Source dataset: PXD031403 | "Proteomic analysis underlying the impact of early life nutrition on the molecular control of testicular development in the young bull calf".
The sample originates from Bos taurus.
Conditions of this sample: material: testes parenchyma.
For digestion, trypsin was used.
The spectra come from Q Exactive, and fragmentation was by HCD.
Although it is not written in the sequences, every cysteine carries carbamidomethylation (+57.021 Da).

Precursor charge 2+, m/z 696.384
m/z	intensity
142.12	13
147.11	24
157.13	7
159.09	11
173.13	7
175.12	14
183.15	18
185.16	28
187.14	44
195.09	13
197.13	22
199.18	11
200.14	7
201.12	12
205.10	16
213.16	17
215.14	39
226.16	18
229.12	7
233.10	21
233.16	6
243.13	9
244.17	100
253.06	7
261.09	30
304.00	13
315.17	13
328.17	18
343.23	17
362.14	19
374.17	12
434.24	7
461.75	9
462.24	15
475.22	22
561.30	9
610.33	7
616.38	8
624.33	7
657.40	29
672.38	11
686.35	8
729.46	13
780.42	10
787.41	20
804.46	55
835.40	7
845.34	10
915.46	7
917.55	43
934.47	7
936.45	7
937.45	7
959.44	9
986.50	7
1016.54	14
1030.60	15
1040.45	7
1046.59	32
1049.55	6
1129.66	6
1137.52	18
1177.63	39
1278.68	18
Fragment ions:
147.11 y1
244.17 y2
343.23 y3
657.40 y6
804.46 y7
917.55 y8
1046.59 y9
1177.63 y10
1278.68 y11
215.14 b2
475.22 b4
936.45 b8
226.16 y2-H2O
197.13 b2-H2O
328.17 b3-H2O
187.14 a2
185.16 internal IV-CO
205.10 internal TM-CO
213.16 internal IV
233.10 internal TM
243.13 internal EL
261.09 internal ME
315.17 internal SNI
362.14 internal TME
374.17 internal MEL
462.24 internal LFSN
937.45 b8 iso1
Sequence: ITMELFSNIVPK
Chance of being right: 99%
Could also be: none in contention
Mods: none; Elemental formula: C64H106N14O18S; Share of listed intensity explained: 66%; Measured neutral mass: 1390.753 Da; Order taken from the database: S7-N8